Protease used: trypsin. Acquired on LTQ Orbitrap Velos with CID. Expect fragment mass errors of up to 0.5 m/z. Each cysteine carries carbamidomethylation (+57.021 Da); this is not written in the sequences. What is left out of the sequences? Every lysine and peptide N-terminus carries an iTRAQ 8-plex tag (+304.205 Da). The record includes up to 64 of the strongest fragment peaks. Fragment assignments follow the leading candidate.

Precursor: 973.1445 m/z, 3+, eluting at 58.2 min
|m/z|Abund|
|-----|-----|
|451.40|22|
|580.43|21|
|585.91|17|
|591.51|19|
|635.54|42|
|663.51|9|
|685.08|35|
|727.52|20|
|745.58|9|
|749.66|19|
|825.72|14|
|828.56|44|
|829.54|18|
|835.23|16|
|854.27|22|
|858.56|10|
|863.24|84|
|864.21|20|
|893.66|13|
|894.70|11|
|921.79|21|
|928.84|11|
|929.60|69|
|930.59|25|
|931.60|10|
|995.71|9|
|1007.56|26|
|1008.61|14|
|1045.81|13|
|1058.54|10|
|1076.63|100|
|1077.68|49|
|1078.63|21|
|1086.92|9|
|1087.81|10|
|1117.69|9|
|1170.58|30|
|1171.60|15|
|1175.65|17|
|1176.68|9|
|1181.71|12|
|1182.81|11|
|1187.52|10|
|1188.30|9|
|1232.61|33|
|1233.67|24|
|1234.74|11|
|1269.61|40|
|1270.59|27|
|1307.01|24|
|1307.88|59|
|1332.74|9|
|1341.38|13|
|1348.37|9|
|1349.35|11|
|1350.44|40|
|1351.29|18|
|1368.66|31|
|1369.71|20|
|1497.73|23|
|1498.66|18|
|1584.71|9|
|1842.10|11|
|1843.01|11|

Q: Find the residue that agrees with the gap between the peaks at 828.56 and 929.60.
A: A difference of 101.04 is observed; it matches threonine (T), residue mass 101.05.

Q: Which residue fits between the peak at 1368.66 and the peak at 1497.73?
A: It works out to 129.07, which fits glutamate (E) (residue mass 129.04).

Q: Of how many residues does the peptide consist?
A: It has 21 residues.

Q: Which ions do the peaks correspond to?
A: 1076.63 y6 | 863.24 b14-18^2+ | 929.60 y5 | 1077.68 y6 isotope | 828.56 y4 | 635.54 a3 or b9^2+ | 1269.61 b9 | 685.08 b10^2+ | 1232.61 y8 | 1368.66 b10 | 1270.59 b9 isotope | 930.59 y5 isotope | 1233.67 y8 isotope | 1497.73 b11 | 451.40 y1 | 921.79 b15^2+ | 580.43 y2 | 1369.71 b10 isotope | 727.52 y3 | 749.66 b11^2+ | 829.54 y4 isotope | 1498.66 b11 isotope | 1175.65 y7 | 1045.81 b17^2+ | 1058.54 y6-18 | 1584.71 b12 | 663.51 b3 | 1176.68 y7 isotope

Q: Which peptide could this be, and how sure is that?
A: WGDAGAEYDVESTGVFTTM[+15.9949]EK, probable, 90%

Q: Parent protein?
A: glyceraldehyde-3-phosphate dehydrogenase (phosphorylating) (AABR07028748.1, F1M269, Rattus norvegicus), residues 7 to 27.